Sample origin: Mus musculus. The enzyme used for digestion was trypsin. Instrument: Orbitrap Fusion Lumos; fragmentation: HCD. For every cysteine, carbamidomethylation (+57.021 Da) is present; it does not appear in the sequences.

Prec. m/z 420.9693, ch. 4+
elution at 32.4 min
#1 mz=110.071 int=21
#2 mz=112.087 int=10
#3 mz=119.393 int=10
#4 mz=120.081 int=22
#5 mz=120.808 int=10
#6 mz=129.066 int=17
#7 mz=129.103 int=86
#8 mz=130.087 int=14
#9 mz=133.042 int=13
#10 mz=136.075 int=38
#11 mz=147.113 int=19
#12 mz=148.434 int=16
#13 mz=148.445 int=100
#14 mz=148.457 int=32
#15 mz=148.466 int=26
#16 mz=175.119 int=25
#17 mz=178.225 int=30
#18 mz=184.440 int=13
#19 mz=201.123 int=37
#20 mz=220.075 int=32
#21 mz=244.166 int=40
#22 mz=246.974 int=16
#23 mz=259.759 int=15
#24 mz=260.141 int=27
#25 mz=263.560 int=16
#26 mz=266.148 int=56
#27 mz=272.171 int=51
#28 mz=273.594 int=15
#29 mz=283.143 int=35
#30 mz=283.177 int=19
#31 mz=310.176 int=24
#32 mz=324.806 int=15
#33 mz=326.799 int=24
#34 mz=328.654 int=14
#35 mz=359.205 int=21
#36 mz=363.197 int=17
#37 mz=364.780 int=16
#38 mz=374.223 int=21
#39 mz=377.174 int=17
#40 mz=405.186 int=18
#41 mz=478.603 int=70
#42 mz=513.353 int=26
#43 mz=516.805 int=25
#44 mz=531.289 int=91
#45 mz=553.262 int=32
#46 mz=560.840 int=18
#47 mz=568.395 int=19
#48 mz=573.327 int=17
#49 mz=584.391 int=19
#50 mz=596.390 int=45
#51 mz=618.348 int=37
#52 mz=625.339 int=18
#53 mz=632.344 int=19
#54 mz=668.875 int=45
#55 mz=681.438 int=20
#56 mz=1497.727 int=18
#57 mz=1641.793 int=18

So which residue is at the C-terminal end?
Residue: arginine (R).

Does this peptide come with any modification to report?
The answer is no.

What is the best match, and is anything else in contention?
CSPTDDRAPPAKIPR
Conf.: 99%

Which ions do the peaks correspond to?
Imm-R-NH3 = 112.087 | a1 = 133.042 | y1 = 175.119 | a2 = 220.075 | y2 = 272.171 | y13++++ = 359.205 | y10+++ = 374.223 | y13+++ = 478.603 | y4 = 513.353 | y10++ = 560.840 | y5 = 584.391 | y11++ = 618.348 | y12++ = 668.875 | y6 = 681.438